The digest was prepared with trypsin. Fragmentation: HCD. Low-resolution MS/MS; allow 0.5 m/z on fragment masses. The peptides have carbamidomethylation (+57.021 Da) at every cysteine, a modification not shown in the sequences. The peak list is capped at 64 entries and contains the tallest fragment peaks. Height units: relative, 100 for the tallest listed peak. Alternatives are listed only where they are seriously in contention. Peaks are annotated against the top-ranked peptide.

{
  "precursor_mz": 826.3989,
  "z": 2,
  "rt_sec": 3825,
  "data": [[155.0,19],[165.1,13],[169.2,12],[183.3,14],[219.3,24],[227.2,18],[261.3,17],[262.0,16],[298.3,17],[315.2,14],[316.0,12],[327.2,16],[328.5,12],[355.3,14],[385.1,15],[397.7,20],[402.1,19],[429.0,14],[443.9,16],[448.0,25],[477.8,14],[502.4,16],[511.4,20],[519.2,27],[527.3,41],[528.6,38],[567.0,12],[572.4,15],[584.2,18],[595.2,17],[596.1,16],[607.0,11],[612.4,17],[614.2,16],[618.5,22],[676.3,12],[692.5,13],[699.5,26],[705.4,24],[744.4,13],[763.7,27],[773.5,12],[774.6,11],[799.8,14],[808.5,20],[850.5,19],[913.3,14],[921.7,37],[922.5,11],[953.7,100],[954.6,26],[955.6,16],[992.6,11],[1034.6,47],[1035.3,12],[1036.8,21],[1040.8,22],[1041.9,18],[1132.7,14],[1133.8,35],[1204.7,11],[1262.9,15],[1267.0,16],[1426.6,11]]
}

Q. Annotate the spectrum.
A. 261.3 -> y2 +NK | 692.5 -> y6 | 850.5 -> y8 +SA | 921.7 -> y9 +A | 1034.6 -> y10 +L | 1133.8 -> y11 +V | 1204.7 -> y12 +A | 519.2 -> b6 | 618.5 -> b7 +V | 1262.9 -> b14 | 922.5 -> y9 isotope

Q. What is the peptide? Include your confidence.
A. GGADFAVLASANSTENK
How sure: 0.99

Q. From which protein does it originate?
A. peptidylprolyl isomerase (DR_0071, Q9RY79), residues 230 to 246.

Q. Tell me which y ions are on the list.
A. y2, y6, y8, y9, y10, y11 and y12.

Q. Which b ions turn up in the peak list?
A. b6, b7 and b14.